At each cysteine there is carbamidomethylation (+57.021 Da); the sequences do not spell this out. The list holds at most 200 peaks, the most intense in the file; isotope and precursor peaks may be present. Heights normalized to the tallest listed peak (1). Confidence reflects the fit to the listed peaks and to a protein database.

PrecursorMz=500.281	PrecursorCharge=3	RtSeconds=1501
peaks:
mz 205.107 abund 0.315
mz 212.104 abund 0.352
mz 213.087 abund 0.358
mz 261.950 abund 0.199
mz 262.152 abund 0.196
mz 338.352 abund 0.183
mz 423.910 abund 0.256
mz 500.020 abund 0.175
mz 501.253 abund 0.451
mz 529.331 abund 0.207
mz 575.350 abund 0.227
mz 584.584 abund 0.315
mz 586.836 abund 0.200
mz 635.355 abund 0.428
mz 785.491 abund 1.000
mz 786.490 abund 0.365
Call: QTPDSGKPLK(+72.02)ISR (very likely)
Theoretical neutral mass: 1497.8151 Da; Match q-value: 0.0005; From protein: Proliferation marker protein Ki-67 (MKI67, P46013)
Fragment ions: 212.104: b2-18, 213.087: b2-17, 262.152: y2, 423.910: y11(3+), 529.331: y9(2+), 575.350: y4, 586.836: y10(2+), 635.355: y11(2+), 785.491: y6, 786.490: y6 iso1

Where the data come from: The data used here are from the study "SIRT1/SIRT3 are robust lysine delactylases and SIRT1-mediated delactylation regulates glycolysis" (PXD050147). Organism: Homo sapiens. Recorded for this sample: strain: HepG2; material: cells; health: hepatoblastoma; genotype: wild type; extract: lysine lactylation peptide enrichment (pan anti-Kla). Enzyme used for proteolysis: trypsin. Mass spectrometer: Q Exactive HF. Fragmentation method: HCD.